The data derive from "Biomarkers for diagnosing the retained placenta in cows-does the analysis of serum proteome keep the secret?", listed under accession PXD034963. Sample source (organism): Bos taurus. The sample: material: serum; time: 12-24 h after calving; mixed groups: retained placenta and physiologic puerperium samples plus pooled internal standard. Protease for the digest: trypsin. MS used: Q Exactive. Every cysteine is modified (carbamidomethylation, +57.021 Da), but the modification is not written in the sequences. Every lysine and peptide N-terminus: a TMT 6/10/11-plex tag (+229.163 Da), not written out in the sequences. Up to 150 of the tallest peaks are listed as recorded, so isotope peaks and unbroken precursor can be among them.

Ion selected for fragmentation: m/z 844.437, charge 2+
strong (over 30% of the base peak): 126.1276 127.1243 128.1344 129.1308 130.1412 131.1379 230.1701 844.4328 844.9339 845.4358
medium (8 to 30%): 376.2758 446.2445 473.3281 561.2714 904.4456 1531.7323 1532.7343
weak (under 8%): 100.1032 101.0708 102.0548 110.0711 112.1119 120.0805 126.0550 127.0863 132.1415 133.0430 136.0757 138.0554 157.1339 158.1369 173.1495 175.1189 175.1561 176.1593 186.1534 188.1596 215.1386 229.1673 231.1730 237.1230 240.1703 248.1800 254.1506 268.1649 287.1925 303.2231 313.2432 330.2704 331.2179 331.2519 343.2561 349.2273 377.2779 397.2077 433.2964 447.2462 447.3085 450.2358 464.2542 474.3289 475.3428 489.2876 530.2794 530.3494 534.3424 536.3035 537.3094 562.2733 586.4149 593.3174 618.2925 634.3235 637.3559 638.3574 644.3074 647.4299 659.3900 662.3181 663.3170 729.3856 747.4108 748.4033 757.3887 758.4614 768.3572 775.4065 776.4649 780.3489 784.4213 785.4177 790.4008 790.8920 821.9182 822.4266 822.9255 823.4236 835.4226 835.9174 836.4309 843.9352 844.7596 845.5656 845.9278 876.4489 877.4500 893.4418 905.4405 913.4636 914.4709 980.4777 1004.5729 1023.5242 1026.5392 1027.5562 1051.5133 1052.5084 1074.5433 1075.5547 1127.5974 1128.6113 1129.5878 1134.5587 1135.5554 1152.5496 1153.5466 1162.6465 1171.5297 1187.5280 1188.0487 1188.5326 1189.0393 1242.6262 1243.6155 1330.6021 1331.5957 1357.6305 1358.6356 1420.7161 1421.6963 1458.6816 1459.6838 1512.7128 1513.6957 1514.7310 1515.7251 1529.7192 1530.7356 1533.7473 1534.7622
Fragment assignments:
376.2758,y1
536.3035,y2
637.3559,y3
784.4213,y4
913.4636,y5
1026.5392,y6
1127.5974,y7
1242.6262,y8
331.2179,b1
446.2445,b2
561.2714,b3
662.3181,b4
775.4065,b5
904.4456,b6
1051.5133,b7
644.3074,b4-H2O
757.3887,b5-H2O
1134.5587,b8-H2O
303.2231,a1
634.3235,a4
747.4108,a5
876.4489,a6
1023.5242,a7
835.4226,precursor-H2O++
844.4328,precursor++
102.0548,immonium E
120.0805,immonium F
133.0430,immonium C(cam)
230.1701,whole tag
126.1276,reporter ion
127.1243,reporter ion
128.1344,reporter ion
129.1308,reporter ion
130.1412,reporter ion
131.1379,reporter ion
132.1415,reporter ion isotope
231.1730,whole tag isotope
377.2779,y1 isotope
447.2462,b2 isotope
537.3094,y2 isotope
562.2733,b3 isotope
638.3574,y3 isotope
663.3170,b4 isotope
785.4177,y4 isotope
835.9174,precursor-H2O++ isotope
844.9339,precursor++ isotope
845.4358,precursor++ 2nd isotope
877.4500,a6 isotope
914.4709,y5 isotope
1052.5084,b7 isotope
1135.5554,b8-H2O isotope
Peptide call: TDDTIEFTCK 0.99
Modifications: only the fixed ones | Formula: C67[13C]8H120N14[15N]2O25S | Bond coverage: 9 of 9 | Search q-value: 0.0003 | From protein: Sushi domain-containing protein (LOC519737, A0A3Q1LSC6) | Residues: 242-251 | Organism: Bos taurus | Order not shown by the fragments: none